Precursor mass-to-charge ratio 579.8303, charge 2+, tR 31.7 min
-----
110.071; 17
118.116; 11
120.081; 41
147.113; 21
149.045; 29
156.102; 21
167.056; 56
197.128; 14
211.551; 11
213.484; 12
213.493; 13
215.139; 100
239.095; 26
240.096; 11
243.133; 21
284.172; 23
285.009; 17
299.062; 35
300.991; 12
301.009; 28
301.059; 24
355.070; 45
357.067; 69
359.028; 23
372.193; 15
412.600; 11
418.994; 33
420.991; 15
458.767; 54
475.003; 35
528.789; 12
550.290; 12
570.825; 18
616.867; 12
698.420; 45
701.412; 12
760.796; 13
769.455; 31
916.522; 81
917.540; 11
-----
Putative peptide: EIFATK(lac)LHK
Match probability: 90%
Runners-up: none in contention
Modified residues: lactylation on K6; Chemical formula: C54H87N13O15; Calculated monoisotopic mass: 1157.6445 Da; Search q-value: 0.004; Observed mass: 1157.646 Da
Labelled peaks: 110.071 Imm-H, 120.081 Imm-F, 147.113 y1, 215.139 a2, 243.133 b2, 284.172 y2, 372.193 b3-18, 458.767 y7^2+, 570.825 precursor-18^2+, 698.420 y5, 769.455 y6, 916.522 y7

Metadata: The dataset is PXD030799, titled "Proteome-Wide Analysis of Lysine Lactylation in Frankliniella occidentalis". The sample originates from Frankliniella sp. BIOUG14947-G11. The digestion used trypsin. Fragmentation was carried out by HCD, with Q Exactive HF as the instrument.